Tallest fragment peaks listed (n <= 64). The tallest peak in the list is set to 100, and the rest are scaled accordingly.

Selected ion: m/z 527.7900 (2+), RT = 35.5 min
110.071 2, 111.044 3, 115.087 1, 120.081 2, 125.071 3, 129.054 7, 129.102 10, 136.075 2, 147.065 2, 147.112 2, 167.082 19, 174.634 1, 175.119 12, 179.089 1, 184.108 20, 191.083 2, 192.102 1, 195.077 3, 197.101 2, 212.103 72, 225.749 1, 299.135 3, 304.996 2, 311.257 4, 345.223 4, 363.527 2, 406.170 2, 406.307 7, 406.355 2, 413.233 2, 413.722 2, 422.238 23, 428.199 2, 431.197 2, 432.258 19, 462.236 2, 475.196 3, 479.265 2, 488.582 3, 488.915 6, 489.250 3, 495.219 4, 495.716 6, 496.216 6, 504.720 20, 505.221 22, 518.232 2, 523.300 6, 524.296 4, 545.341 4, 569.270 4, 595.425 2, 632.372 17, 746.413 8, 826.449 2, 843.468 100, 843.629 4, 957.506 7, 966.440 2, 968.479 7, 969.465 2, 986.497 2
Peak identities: y(1) +R = 175.119, y(3) +GI = 345.223, y(4) +S = 432.258, y(5) +L = 545.341, y(6) +S = 632.372, y(7) +N = 746.413, y(8) +P = 843.468, y(8)(2+) = 422.238, y(9) +N = 957.506, b(2) +PN = 212.103, y(8)-17 = 826.449, y(8)-18(2+) = 413.233, y(8)-17(2+) = 413.722, b(2)-17 = 195.077, b(4)-17 = 406.170, a(2) = 184.108, internal-PNS = 299.135
Top candidate: PNPNSLSGIR
Reliability: 90%
Formula: C44H75N15O15
Calculated mass: 1053.5567 Da
Mass error: +8.3 ppm
Share of listed intensity explained: 61%
Source protein: Trehalase (TREH, O43280)
Location: 331-340
Protein's organism: Homo sapiens
Residues whose order the peaks leave open: G8-I9

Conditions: This sample is of Homo sapiens origin. Fragmentation mode: HCD.